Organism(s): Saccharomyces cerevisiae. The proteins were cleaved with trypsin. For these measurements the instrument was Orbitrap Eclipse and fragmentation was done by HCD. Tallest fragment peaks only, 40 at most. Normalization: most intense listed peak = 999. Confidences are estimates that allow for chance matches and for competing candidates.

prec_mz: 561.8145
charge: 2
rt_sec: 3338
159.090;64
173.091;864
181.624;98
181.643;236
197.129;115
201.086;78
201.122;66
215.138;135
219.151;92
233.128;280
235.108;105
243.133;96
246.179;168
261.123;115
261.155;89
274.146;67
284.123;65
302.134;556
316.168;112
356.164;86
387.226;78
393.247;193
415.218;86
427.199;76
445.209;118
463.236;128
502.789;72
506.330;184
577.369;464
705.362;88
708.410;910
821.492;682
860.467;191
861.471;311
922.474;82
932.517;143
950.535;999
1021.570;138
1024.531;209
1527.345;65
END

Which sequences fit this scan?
{"TAEIMALFVK": 0.99}

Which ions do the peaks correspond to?
173.091 b2+; 201.086 int AE; 215.138 int EI-CO; 243.133 int EI; 246.179 y2+; 284.123 b3-H2O+; 302.134 b3+; 316.168 int IMA; 393.247 y3+; 415.218 b4+; 445.209 int AEIM; 463.236 int MALF; 506.330 y4+; 577.369 y5+; 708.410 y6+; 821.492 y7+; 932.517 y8-H2O+; 950.535 y8+; 1021.570 y9+

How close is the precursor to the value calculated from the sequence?
Theory gives m/z 561.8150; the error is then -0.9 ppm.

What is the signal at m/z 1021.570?
At m/z 1021.570: y9+, corresponding to the last 9 residues (AEIMALFVK), charge 1+.

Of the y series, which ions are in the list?
y2, y3, y4, y5, y6, y7, y8 and y9.

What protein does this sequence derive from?
Transcriptional regulatory protein SIN3 (SIN3, P22579), residues 1262 to 1271.